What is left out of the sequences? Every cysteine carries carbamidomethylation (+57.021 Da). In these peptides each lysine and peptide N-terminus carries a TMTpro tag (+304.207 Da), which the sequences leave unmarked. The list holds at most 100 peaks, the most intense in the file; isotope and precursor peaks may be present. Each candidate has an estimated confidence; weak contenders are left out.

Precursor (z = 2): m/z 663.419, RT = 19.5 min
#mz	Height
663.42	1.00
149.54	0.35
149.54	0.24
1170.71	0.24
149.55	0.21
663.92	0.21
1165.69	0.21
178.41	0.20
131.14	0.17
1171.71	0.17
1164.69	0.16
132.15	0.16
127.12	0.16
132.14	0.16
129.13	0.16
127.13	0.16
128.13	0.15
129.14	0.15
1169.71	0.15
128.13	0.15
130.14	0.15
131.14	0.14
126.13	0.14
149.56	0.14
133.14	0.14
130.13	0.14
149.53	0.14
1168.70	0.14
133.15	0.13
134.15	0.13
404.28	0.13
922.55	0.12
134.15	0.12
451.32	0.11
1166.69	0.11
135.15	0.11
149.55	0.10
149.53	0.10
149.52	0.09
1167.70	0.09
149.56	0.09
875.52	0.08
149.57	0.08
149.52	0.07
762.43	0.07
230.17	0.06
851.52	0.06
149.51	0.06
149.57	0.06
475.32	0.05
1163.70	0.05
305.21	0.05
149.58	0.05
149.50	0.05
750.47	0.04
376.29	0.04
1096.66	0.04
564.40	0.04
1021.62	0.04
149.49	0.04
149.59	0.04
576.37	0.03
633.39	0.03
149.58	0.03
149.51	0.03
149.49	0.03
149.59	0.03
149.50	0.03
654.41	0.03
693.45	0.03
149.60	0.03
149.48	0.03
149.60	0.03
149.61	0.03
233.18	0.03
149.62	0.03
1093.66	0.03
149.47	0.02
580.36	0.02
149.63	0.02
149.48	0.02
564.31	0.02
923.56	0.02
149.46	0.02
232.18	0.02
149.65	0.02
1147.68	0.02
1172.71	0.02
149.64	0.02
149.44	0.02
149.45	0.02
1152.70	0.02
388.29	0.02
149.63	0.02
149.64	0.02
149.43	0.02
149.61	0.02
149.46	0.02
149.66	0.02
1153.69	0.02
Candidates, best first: {"VATGELK": "secure, 98%"}
Elemental formula: C47[13C]14H106N10[15N]4O17
Share of listed intensity explained: 52%
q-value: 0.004
Protein match: Histone deacetylase 4 (HDAC4, P56524)
Protein's organism: Homo sapiens
Neutral mass: 1324.823 Da
Order not fixed by the main ion series: none
Peak assignments: 126.13 reporter, 127.12 reporter, 127.13 reporter, 128.13 reporter, 128.13 reporter, 129.13 reporter, 129.14 reporter, 130.13 reporter, 130.14 reporter, 131.14 reporter, 131.14 reporter, 132.14 reporter, 132.15 reporter, 133.14 reporter, 133.15 reporter, 134.15 reporter, 134.15 reporter, 135.15 reporter, 305.21 cleaved tag, 376.29 a(1)+, 404.28 b(1)+, 451.32 y(1)+, 475.32 b(2)+, 564.40 y(2)+, 576.37 b(3)+, 633.39 b(4)+, 654.41 precursor-H2O++, 663.42 precursor++, 663.92 precursor++ 13C, 693.45 y(3)+, 750.47 y(4)+, 762.43 b(5)+, 851.52 y(5)+, 875.52 b(6)+, 922.55 y(6)+, 923.56 y(6)+ 13C

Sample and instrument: Source organism: Homo sapiens. Proteolytic enzyme: trypsin. These are HCD spectra acquired on Orbitrap Fusion Lumos.